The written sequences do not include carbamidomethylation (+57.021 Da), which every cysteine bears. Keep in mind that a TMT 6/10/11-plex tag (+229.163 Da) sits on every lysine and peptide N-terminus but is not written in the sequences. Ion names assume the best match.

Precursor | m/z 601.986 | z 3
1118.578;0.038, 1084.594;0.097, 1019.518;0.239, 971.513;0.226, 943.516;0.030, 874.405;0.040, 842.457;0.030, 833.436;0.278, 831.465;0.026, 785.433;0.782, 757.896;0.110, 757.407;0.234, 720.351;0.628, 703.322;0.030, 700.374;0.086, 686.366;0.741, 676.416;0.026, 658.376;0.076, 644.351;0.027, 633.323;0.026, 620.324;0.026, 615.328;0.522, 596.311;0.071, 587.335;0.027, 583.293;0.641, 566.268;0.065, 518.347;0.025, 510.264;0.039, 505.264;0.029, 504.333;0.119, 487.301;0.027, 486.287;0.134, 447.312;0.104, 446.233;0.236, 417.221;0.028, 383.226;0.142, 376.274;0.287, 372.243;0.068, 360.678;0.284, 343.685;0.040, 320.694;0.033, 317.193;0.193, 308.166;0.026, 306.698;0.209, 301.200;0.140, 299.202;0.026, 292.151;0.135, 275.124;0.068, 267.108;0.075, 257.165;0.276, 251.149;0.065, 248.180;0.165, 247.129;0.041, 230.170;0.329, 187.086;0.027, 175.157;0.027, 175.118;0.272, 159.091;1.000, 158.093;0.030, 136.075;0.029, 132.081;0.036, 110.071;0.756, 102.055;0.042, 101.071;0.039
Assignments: 102.055 = immonium E, 110.071 = immonium H, 158.093 = y1-NH3, 159.091 = immonium W, 175.118 = y1, 230.170 = whole tag, 247.129 = HH-CO internal, 251.149 = LH internal, 267.108 = HE internal, 275.124 = HH internal, 292.151 = y5++, 317.193 = y3, 360.678 = y6++, 372.243 = b2, 417.221 = y7++, 446.233 = y4, 486.287 = b3, 510.264 = y8++, 566.268 = y5-NH3, 583.293 = y5, 587.335 = a4, 596.311 = parent-NH3+++, 615.328 = b4, 686.366 = b5, 703.322 = y6-NH3, 720.351 = y6, 785.433 = b6, 833.436 = y7, 943.516 = a7, 971.513 = b7, 1019.518 = y8, 1084.594 = b8, 1118.578 = y9
Shortlist:
* AANEAVWLHHEAAR, probability 0.99
Modifications: only the fixed ones | Calculated monoisotopic mass: 1802.9379 Da

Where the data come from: organism=Qipengyuania flava. The study asks how the cold-seep bacterium Erythrobacter flavus 21-3, which lacks the Sox complex, oxidises thiosulfate and makes zero-valent sulfur. TMT proteomics compared cells grown in 2216E medium with or without 40 mM thiosulfate, harvested at 18 h and 36 h, in three biological replicates. Candidate genes were then tested with knockout mutants. Cells lysed in 8 M urea with sonication, reduced, alkylated and digested with trypsin; TMT labelled; high-pH reversed-phase fractionation into 18 fractions; nanoLC-MS/MS on a Q Exactive Plus with an EASY-nLC 1000. Recorded for this sample: strain: 21-3; genome: CP032228; material: cells; genotype: wild type; medium: 2216E marine broth in artificial seawater. Digestion enzyme: trypsin. Which instrument and fragmentation? Q Exactive Plus and HCD.